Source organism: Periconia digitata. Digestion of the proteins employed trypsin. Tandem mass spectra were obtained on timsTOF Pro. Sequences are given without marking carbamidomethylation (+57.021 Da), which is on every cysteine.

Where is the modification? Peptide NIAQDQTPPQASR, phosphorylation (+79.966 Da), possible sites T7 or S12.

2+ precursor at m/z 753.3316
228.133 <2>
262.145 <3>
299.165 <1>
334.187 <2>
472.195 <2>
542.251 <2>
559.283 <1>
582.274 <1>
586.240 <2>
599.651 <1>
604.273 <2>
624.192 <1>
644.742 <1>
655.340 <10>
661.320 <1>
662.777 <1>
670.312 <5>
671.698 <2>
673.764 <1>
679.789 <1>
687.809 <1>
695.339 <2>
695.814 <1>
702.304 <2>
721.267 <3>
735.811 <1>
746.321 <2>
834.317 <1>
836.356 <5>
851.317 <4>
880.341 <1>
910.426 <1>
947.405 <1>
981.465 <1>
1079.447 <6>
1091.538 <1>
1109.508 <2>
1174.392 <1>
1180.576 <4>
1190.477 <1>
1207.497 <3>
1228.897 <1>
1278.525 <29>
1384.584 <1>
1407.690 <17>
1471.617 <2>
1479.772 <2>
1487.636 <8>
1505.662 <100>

Position of the modification: T7. Written out: NIAQDQT(ph)PPQASR. When tested against y2 at 262.145, y6 at 655.340 and b7 at 851.317, the placement at T7 holds and the placement at S12 does not.

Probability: 0.99
Fragment ions: {"262.145": "y2", "655.340": "y6", "836.356": "y7", "1079.447": "y9", "1207.497": "y10", "1278.525": "y11", "228.133": "b2", "299.165": "b3", "542.251": "b5", "670.312": "b6", "851.317": "b7", "947.405": "y8-NH3", "981.465": "y9-H3PO4", "1109.508": "y10-H3PO4", "1190.477": "y10-NH3", "1180.576": "y11-H3PO4", "687.809": "y12-NH3++", "834.317": "b7-NH3", "1505.662": "p"}